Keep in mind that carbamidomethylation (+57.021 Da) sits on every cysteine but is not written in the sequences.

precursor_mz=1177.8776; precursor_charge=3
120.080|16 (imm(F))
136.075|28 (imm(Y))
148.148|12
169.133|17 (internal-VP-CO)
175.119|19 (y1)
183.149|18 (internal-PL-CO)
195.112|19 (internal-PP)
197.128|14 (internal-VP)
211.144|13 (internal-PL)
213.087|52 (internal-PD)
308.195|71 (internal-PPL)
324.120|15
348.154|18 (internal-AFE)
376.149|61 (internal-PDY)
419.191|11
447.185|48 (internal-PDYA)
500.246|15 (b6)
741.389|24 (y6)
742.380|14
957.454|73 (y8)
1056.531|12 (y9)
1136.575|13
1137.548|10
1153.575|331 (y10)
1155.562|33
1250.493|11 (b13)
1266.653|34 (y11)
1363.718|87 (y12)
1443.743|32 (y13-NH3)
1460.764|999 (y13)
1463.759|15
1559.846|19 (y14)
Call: SGQGGISTESDCAFEPDYAVPPLPVSEGMQHIR, 0.90
Mass error: +0.8 ppm
Observed mass: 3530.611 Da

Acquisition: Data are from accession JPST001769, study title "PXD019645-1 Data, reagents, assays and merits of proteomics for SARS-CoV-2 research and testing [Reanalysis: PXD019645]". The sample was digested using trypsin. The instrument used was Orbitrap Fusion Lumos.